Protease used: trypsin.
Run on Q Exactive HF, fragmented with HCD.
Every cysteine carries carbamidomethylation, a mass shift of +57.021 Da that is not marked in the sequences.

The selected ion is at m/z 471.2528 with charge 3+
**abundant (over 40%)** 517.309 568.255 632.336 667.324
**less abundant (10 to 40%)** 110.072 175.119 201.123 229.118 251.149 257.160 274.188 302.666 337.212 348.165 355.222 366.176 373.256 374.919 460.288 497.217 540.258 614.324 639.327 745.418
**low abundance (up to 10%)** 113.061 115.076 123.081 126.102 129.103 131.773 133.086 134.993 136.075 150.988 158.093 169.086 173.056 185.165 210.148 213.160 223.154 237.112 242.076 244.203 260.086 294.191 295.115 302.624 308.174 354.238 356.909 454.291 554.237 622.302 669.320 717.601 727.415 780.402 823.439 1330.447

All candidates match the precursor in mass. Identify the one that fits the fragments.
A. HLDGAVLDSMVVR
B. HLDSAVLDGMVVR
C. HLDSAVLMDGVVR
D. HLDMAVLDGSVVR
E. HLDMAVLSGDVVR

Answer D: HLDMAVLDGSVVR. Matched b and y ions by option: 5 for A, 5 for B, 5 for C, 13 for D and 11 for E.

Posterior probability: 99%
Ions assigned: y6 632.336, b5 568.255, y5 517.309, b6 667.324, y7 745.418, immonium H 110.072, y1 175.119, b2 251.149, b3 366.176, internal LD 229.118, b4 497.217, y4 460.288, y2 274.188, y2-17 257.160, a6 639.327, y3 373.256, a5 540.258, b3-18 348.165, y6-18 614.324, internal LD-28 201.123, a2 223.154, y7-18 727.415, y1-17 158.093, internal VL-28 185.165, b7 780.402, internal DGS 260.086, internal VL 213.160, internal DGS-18 242.076, internal DG 173.056